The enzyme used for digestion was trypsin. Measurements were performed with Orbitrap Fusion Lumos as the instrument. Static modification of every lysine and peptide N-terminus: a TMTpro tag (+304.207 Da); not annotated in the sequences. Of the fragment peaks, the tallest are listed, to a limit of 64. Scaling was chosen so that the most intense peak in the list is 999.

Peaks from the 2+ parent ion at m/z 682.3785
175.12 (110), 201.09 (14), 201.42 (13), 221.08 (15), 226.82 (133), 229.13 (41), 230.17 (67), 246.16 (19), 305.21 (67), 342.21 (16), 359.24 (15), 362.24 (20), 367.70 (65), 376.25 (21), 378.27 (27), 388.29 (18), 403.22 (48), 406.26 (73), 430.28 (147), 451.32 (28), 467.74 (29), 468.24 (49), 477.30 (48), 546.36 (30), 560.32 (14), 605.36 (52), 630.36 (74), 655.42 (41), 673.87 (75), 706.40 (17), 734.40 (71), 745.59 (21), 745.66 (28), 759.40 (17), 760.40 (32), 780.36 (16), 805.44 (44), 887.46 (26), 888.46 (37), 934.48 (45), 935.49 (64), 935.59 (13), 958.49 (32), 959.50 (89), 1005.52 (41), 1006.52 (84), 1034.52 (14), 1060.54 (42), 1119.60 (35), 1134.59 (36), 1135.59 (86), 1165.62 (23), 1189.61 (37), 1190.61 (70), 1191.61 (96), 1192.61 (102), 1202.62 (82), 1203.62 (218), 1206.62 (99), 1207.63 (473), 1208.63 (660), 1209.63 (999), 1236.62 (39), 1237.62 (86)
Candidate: TAQEAEALAR
Estimated probability: 0.99
Other possibilities: none close
Mods: only the fixed ones | Chemical formula: C51[13C]7H99N15[15N]2O20 | Calculated monoisotopic mass: 1362.7428 Da | Precursor error: -0.2 ppm | Neutral mass: 1362.742 Da
Peak assignments:
  175.12 y1
  246.16 y2
  359.24 y3
  430.28 y4
  630.36 y6
  759.40 y7
  887.46 y8
  958.49 y9
  406.26 b1
  477.30 b2
  605.36 b3
  734.40 b4
  805.44 b5
  934.48 b6
  1005.52 b7
  229.13 y2-NH3
  342.21 y3-NH3
  378.27 a1
  706.40 a4
  305.21 cleaved tag